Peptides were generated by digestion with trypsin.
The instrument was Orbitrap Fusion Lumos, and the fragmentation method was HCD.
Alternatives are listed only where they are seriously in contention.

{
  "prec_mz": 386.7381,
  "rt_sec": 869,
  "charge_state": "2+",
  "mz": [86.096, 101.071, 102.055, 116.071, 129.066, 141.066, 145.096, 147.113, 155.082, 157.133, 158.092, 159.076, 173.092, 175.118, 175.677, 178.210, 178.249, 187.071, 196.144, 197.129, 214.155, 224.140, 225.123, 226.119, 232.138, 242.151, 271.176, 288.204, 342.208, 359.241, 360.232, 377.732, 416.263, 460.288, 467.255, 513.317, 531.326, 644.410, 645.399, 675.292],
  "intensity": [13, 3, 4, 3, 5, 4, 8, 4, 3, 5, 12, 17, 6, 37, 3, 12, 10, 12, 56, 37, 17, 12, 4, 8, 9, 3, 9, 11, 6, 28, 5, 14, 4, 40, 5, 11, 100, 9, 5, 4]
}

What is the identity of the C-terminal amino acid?
It is arginine (R).

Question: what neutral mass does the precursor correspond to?
By the relation M = (m/z − 1.00728) × 2, M is 771.462 Da.

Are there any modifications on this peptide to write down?
None.

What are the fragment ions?
imm L/I 86.096, a1 101.071, AT-CO internal 145.096, AT-H2O internal 155.082, y1-NH3 158.092, AT internal 173.092, y1 175.118, a2 214.155, b2-H2O 224.140, b2-NH3 225.123, b2 242.151, y2-NH3 271.176, y2 288.204, y3 359.241, parent-H2O^2+ 377.732, y4 460.288, y5-H2O 513.317, y5 531.326, y6 644.410

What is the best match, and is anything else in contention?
{"QLATALR": "99%"}

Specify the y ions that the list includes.
y1, y2, y3, y4, y5 and y6.